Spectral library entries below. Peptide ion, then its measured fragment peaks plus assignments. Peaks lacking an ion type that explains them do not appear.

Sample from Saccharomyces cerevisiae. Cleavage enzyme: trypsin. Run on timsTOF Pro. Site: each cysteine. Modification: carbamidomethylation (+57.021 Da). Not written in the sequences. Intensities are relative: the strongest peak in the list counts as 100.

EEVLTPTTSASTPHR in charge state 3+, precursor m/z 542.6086
[
1054.5265 ... 100 [y10]
578.2920 ... 34 [y11++]
755.3756 ... 34 [y7]
597.3085 ... 33 [y5]
856.4234 ... 32 [y8]
409.2303 ... 31 [y3]
1036.5160 ... 26 [y10-H2O]
668.3442 ... 25 [y6]
340.1515 ... 20 [b3-H2O]
957.4701 ... 18 [y9]
554.2776 ... 17 [b5-H2O]
453.2326 ... 15 [b4-H2O]
358.1596 ... 13 [b3]
572.2896 ... 12 [b5]
312.1767 ... 9 [y2]
259.0931 ... 9 [b2]
282.1422 ... 8 [int. TPT-H2O]
634.8270 ... 7 [y12++]
458.2241 ... 5 [int. PTTSA]
387.1870 ... 5 [int. PTTS]
939.4635 ... 4 [y9-H2O]
231.0974 ... 3 [a2]
300.1551 ... 3 [int. TPT]
770.3870 ... 3 [b7]
392.2005 ... 2 [y3-NH3]
]
Probability: 99%